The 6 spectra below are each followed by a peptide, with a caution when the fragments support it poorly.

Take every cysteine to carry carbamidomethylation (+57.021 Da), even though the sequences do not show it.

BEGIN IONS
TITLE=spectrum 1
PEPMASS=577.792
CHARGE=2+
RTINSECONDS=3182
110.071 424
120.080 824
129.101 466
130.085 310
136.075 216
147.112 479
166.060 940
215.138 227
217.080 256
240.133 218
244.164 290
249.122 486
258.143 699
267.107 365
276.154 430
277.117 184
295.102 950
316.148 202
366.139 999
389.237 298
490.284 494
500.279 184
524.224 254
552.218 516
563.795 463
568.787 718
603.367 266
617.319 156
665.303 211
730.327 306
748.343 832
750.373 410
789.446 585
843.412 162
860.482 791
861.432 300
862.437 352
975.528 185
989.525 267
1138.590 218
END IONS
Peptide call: [+27.9949]-HEAWITLEK (confidence 90%)
Calculated mass: 1153.5768 Da
Matched intensity: 68%
Bond coverage: 8 of 8
Peaks accounted for: 110.071 Imm-H, 129.101 y1-18, 130.085 y1-17, 147.112 y1, 166.060 b1, 215.138 int IT, 258.143 y2-18, 267.107 a2, 276.154 y2, 295.102 b2, 366.139 b3, 389.237 y3, 490.284 y4, 524.224 a4, 552.218 b4, 568.787 prec-18(2+), 603.367 y5, 665.303 b5, 748.343 b6-18, 789.446 y6, 860.482 y7, 989.525 y8

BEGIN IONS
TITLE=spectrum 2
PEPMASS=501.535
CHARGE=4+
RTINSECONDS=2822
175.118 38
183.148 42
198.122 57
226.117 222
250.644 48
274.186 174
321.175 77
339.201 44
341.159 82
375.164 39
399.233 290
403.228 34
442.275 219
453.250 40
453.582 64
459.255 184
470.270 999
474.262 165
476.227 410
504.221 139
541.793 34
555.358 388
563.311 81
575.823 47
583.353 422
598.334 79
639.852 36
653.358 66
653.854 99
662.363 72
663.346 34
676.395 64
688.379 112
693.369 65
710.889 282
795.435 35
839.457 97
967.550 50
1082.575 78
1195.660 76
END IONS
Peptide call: none found

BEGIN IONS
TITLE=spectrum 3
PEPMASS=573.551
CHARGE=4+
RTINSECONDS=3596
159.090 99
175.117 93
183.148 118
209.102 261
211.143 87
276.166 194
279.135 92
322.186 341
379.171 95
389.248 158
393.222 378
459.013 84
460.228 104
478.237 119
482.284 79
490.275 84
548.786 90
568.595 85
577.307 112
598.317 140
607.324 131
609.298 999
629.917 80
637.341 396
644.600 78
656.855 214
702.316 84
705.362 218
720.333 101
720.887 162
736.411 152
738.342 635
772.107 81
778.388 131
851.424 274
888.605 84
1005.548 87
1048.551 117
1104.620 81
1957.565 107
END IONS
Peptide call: AHLAPFVPGHSVVQIEGM[+31.9898]LTR (confidence 85%)
Calculated mass: 2290.1892 Da
Matched intensity: 75%
Bond coverage: 14 of 20
Peaks accounted for: 175.117 y1, 209.102 b2, 276.166 y2, 322.186 b3, 379.171 int PGHS, 389.248 y3, 393.222 b4, 478.237 int PGHSV, 490.275 b5, 548.786 b11-18(2+), 577.307 int PGHSVV, 598.317 b12-18(2+), 607.324 b12(2+), 609.298 y5, 637.341 b6, 656.855 b13(2+), 720.333 y6-18, 720.887 b14(2+), 736.411 b7, 738.342 y6, 778.388 y14(2+), 851.424 y7

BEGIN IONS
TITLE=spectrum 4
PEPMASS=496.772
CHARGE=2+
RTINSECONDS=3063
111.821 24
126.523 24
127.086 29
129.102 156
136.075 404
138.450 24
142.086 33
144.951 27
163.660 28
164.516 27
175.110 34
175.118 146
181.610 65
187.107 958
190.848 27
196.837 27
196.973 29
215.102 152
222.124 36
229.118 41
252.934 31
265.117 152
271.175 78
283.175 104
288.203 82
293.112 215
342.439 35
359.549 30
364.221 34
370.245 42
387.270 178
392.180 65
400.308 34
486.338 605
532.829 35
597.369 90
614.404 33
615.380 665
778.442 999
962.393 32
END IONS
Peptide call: DVYEVVLR (confidence 99%)
Calculated mass: 991.5338 Da
Matched intensity: 84%
Bond coverage: 6 of 7
Termini: one end was not made by the enzyme
Peaks accounted for: 136.075 Imm-Y, 175.118 y1, 187.107 a2, 215.102 b2, 229.118 int EV, 265.117 int YE-28, 271.175 y2-17, 288.203 y2, 293.112 int YE, 370.245 y3-17, 387.270 y3, 392.180 int VYE, 486.338 y4, 597.369 y5-18, 615.380 y5, 778.442 y6

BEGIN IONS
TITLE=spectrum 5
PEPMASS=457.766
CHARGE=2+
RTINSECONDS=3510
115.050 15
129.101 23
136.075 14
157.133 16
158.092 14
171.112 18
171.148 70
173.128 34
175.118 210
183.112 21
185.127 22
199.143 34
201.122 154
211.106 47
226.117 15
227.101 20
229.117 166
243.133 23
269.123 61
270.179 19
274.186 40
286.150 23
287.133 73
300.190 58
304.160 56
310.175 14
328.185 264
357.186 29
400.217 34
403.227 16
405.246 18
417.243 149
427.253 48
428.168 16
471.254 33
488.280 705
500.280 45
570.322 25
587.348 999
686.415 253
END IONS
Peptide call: [+27.9949]-SIVVAIER (confidence 80%) / S[+27.9949]IVVAIER (confidence 10%)
Peaks accounted for for the first candidate: 157.133 int AI-28, 158.092 y1-17, 171.112 int VA, 171.148 int VV-28, 175.118 y1, 185.127 int AI, 199.143 int VV, 201.122 a2, 211.106 b2-18, 229.117 b2, 243.133 int IE, 270.179 int VVA, 286.150 y2-18, 287.133 y2-17, 300.190 a3, 304.160 y2, 310.175 b3-18, 328.185 b3, 400.217 y3-17, 417.243 y3, 427.253 b4, 471.254 y4-17, 488.280 y4, 570.322 y5-17, 587.348 y5, 686.415 y6

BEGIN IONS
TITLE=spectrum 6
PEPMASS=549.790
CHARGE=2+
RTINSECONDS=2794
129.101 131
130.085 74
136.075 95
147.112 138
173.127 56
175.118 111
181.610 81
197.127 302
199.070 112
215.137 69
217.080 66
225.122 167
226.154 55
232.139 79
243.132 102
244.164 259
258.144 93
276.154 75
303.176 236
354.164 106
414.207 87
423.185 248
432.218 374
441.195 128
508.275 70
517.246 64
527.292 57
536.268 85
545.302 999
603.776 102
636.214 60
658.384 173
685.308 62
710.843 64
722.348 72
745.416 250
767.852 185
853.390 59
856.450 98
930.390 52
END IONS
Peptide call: EIE[-18.0106]SIIEAGR (confidence 85%)
Calculated mass: 1097.5717 Da
Matched intensity: 61%
Bond coverage: 8 of 9
Peaks accounted for: 175.118 y1, 199.070 int E[-18.0106]S, 215.137 a2, 225.122 b2-18, 232.139 y2, 243.132 b2, 303.176 y3, 354.164 b3, 414.207 y4-18, 423.185 b4-18, 432.218 y4, 441.195 b4, 527.292 y5-18, 536.268 b5-18, 545.302 y5, 658.384 y6, 745.416 y7, 856.450 y8

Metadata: Digestion enzyme: trypsin. Fragmentation was carried out by HCD, with Orbitrap Fusion Lumos as the instrument.